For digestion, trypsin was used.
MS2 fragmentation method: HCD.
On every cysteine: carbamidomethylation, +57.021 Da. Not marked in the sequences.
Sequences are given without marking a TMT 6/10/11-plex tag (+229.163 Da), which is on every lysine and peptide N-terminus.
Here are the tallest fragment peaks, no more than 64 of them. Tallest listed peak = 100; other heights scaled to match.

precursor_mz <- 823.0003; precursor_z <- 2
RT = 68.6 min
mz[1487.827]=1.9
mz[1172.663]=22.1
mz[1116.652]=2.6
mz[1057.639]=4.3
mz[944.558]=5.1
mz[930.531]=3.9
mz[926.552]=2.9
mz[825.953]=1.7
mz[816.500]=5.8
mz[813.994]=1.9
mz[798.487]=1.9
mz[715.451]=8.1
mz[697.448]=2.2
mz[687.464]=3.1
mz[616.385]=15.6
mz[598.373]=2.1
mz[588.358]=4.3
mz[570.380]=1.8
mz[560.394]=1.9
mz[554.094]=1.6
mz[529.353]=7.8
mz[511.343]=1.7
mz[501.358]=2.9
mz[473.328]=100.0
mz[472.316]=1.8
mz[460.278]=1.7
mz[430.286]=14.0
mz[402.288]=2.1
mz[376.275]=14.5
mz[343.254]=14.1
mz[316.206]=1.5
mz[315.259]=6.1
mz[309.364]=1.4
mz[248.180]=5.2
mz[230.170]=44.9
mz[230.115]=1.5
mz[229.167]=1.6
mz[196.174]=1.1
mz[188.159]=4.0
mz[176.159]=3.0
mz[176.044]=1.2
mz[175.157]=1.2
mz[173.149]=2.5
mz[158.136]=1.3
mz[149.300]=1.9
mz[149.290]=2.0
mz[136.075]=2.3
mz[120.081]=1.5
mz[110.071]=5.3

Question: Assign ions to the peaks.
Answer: 376.28 -> y_1, 473.33 -> y_2, 588.36 -> y_3, 930.53 -> y_6, 1116.65 -> y_8, 343.25 -> b_1, 430.29 -> b_2, 529.35 -> b_3, 616.39 -> b_4, 715.45 -> b_5, 816.50 -> b_6, 944.56 -> b_7, 1057.64 -> b_8, 1172.66 -> b_9, 511.34 -> b_3-H2O, 598.37 -> b_4-H2O, 697.45 -> b_5-H2O, 798.49 -> b_6-H2O, 926.55 -> b_7-H2O, 315.26 -> a_1, 402.29 -> a_2, 501.36 -> a_3, 813.99 -> precursor-H2O(2+), 230.12 -> TQ internal, 230.17 -> intact tag

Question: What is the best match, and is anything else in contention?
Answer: {"LSVSVTQLDPK": "99%"}

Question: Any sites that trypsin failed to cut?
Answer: Count: 0.